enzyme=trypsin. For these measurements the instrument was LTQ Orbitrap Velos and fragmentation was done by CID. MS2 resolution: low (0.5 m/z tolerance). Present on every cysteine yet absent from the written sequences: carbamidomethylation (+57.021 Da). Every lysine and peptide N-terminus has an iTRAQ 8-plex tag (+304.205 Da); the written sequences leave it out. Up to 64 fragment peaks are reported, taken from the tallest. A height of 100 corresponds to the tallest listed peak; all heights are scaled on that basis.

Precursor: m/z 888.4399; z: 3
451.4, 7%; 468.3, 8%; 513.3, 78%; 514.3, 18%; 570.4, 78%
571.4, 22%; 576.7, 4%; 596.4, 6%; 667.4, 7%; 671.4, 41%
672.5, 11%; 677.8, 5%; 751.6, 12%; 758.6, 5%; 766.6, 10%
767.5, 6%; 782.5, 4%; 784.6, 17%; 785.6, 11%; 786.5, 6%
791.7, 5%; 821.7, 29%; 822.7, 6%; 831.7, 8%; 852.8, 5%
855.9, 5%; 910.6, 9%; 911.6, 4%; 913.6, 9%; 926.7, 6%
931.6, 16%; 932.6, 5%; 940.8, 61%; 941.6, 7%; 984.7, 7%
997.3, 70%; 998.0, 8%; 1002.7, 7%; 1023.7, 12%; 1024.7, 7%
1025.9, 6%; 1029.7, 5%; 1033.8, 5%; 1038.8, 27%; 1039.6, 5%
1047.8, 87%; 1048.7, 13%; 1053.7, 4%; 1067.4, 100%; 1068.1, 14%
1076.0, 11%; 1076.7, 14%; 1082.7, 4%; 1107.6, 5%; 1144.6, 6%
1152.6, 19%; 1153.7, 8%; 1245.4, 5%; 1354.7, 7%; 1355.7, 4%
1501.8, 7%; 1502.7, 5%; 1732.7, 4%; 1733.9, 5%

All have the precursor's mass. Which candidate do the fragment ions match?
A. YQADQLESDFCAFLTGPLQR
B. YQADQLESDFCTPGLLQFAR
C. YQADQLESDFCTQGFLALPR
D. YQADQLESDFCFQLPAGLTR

Candidate A: YQADQLESDFCAFLTGPLQR. The counts of b and y ions that match are 17 for A, 12 for B, 12 for C and 12 for D.

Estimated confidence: 99%
What each peak is: 468.3 (b1), 513.3 (y4), 514.3 (y4+i), 570.4 (y5), 571.4 (y5+i), 596.4 (b2), 667.4 (b3), 671.4 (y6), 672.5 (y6+i), 751.6 (b10²⁺), 766.6 (y7-H2O), 782.5 (b4), 784.6 (y7), 785.6 (y7+i), 910.6 (b5), 911.6 (b5+i), 913.6 (y8-H2O), 931.6 (y8), 932.6 (y8+i), 940.8 (b13²⁺), 984.7 (y9-H2O), 997.3 (b14²⁺), 1002.7 (y9), 1023.7 (b6), 1024.7 (b6+i), 1038.8 (b15-H2O²⁺), 1047.8 (b15²⁺), 1067.4 (b16-H2O²⁺), 1076.0 (b16²⁺), 1144.6 (y10-H2O), 1152.6 (b7), 1153.7 (b7+i), 1245.4 (b19²⁺), 1354.7 (b9), 1355.7 (b9+i), 1501.8 (b10), 1502.7 (b10+i), 1732.7 (b12), 1733.9 (b12+i)